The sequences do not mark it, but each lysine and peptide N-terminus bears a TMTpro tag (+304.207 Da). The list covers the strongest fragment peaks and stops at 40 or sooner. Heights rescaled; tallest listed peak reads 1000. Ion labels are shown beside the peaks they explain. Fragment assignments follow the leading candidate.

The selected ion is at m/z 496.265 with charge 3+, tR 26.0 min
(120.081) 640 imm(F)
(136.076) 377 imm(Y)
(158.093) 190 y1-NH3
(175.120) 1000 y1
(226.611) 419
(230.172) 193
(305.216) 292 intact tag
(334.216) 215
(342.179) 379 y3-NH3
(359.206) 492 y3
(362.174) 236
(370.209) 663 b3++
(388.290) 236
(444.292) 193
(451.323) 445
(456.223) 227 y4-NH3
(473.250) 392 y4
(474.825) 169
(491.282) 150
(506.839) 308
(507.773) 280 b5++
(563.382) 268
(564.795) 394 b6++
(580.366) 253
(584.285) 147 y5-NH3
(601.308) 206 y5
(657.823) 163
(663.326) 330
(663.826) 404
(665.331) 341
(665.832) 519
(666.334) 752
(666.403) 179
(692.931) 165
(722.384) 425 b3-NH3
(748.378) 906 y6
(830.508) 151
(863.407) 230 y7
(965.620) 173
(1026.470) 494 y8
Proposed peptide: RYDFQNPSR
How sure: confident, 99%
Elemental formula: C59[13C]7H100N18[15N]2O19
Calculated mass: 1485.7649 Da
Bond coverage: 7 of 8
Source protein: SWI/SNF complex subunit SMARCC2 (Smarcc2, Q6PDG5)
Residues: 108-116
Organism: Mus musculus
Observed mass: 1485.773 Da
Stretches of unproven order: P7-S8

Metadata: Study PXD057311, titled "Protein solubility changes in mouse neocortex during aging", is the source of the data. Sampled organism(s): Mus musculus. Sample details: run type: fraction series; material: neocortex; fraction: basic pH fraction 64. The proteins were cleaved with trypsin. Spectra from Orbitrap Exploris 480, fragmentation method HCD.